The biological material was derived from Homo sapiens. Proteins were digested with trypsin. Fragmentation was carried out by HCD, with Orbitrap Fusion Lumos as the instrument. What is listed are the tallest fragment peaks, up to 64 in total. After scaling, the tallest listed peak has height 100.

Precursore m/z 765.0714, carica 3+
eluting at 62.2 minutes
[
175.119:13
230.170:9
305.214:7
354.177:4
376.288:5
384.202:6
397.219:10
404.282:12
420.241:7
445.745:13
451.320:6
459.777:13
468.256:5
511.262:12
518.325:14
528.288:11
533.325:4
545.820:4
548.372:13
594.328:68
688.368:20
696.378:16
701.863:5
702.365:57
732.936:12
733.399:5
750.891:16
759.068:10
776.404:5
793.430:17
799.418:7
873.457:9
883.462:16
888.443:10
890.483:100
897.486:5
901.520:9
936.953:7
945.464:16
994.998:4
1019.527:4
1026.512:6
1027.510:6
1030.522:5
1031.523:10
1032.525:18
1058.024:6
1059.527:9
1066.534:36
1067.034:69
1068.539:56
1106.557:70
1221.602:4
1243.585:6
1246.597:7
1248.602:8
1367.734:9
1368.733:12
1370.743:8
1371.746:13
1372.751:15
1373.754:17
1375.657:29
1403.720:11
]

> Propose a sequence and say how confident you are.
[TMTpro]-VNPFRPGDSEPPPAPGAQR [confident, 99%]

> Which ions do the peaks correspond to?
890.48,y9
1106.56,y11
594.33,b8^2
702.37,b10^2
1375.66,y14
793.43,y8
945.46,y18^2
883.46,b14^2
750.89,b11^2
696.38,y7
518.33,b2
445.75,y9^2
459.78,b5^2
175.12,y1
404.28,b1
511.26,y5-NH3
528.29,y5
1403.72,b10
759.07,p-H2O^3
397.22,y8^2
888.44,y17^2
901.52,b5-NH3
873.46,y9-NH3
305.21,tag ion
936.95,y18-NH3^2
799.42,b12^2
376.29,a1
776.40,y8-NH3
354.18,internal PGAQ
1019.53,y10

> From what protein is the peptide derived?
Zyxin (ZYX, Q15942), residues 36 to 54.

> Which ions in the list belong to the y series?
y1, y5, y7, y8, y9, y10, y11, y14, y17 and y18.

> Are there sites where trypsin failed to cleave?
Missed sites: 0.